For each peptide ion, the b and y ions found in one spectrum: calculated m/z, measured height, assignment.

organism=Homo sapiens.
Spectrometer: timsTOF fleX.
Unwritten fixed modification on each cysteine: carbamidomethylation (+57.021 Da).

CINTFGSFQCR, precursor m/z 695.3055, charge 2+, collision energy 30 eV
[1116.4891,44%] y9;[1002.4462,37%] y8;[927.4029,9%] b8;[901.3985,64%] y7;[780.3345,40%] b7;
[754.3301,42%] y6;[697.3086,100%] y5;[636.2810,55%] b5;[610.2766,41%] y4;[489.2126,43%] b4;
[463.2082,63%] y3;[388.1649,77%] b3;[335.1496,32%] y2

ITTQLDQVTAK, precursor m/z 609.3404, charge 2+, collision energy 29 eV
[1104.5895,43%] y10;[1003.5419,100%] y9;[902.4942,82%] y8;[774.4356,95%] y7;[661.3516,59%] y6

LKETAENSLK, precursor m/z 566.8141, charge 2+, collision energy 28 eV
[1019.5367,43%] y9;[891.4418,51%] y8;[873.4312,18%] b8;[762.3992,62%] y7;[661.3515,29%] y6;
[590.3144,26%] y5;[461.2718,27%] y4;[371.2289,100%] b3

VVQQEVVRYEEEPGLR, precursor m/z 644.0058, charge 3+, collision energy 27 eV
[992.4683,31%] y8;[915.9709,66%] y15++;[866.4366,67%] y14++;[829.4050,57%] y7;[802.4073,43%] y13++;
[738.3781,69%] y12++;[673.8568,100%] y11++;[624.3226,66%] y10++;[574.7884,22%] y9++;[442.2773,35%] y4;
[415.2061,88%] y7++;[345.2245,63%] y3